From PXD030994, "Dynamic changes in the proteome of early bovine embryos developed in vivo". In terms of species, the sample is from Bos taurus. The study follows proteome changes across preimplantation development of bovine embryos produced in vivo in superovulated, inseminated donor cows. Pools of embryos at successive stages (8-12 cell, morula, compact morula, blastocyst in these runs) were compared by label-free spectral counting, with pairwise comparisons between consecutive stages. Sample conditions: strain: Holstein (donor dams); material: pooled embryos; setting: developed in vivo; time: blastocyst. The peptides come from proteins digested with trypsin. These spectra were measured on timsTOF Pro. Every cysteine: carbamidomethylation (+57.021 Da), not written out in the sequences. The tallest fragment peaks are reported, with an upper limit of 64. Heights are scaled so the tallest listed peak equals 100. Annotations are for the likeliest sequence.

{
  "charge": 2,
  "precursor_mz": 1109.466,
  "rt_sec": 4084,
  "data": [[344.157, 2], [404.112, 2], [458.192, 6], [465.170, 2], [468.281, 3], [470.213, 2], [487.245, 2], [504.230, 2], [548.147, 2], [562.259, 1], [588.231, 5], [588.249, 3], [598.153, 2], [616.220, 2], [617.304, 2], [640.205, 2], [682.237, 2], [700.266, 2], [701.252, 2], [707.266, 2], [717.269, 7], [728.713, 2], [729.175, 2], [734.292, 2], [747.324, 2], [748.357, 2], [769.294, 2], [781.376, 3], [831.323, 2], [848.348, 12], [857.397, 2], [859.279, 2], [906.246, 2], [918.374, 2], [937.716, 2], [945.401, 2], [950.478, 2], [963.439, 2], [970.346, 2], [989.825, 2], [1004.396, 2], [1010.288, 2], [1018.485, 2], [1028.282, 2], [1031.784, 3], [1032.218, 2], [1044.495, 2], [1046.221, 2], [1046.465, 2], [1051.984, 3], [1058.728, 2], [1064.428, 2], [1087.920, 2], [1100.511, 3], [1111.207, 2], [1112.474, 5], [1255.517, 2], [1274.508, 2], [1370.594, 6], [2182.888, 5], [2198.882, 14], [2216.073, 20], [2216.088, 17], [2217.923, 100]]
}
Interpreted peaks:
| m/z | ion |
|---|---|
| 487.25 | y4 |
| 747.32 | y6 +ME |
| 1370.59 | y11 |
| 344.16 | b3 +QNT |
| 458.19 | b4 +N |
| 734.29 | b6 +FE |
| 848.35 | b7 +N |
| 945.40 | b8 +P |
| 1255.52 | b10 +FY |
| 470.21 | y4-NH3 |
| 588.25 | b5-NH3 |
| 717.27 | b6-NH3 |
| 831.32 | b7-NH3 |
| 2217.92 | precursor |
Leading candidate: QNTNFENPFYSEMENEPK
P(correct): 90%
Could also be: none in contention
Elemental formula: C96H136N24O35S
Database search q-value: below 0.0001
From protein: Low-density lipoprotein receptor-related protein 2 (LRP2, F1N6H1)